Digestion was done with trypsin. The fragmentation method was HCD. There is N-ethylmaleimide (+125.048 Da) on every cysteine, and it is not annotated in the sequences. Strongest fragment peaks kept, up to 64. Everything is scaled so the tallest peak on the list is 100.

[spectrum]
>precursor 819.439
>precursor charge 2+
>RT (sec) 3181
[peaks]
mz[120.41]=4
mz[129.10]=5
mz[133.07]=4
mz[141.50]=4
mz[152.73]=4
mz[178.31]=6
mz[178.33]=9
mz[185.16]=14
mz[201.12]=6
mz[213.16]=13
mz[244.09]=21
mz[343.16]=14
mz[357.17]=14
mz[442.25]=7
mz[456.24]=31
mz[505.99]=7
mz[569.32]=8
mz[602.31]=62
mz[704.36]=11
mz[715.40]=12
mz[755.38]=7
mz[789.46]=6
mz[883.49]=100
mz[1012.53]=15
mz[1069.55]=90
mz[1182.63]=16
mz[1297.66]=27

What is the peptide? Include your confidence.
IVQDIGEPALPESAAK
Confidence: 99%

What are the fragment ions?
129.10 y1-H2O; 185.16 a2; 201.12 y2-NH3; 213.16 b2; 244.09 int. QD; 343.16 int. VQD; 357.17 int. QDI; 442.25 y9++; 456.24 b4; 569.32 b5; 602.31 y6; 704.36 y14-H2O++; 715.40 y7; 755.38 b7; 883.49 y9; 1012.53 y10; 1069.55 y11; 1182.63 y12; 1297.66 y13

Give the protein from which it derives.
Lon protease homolog, mitochondrial (PIM1, A0A511K8W9, Rhodotorula toruloides), residues 897 to 912; number of other genes with the same peptide: 1.

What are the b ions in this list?
b2, b4, b5 and b7.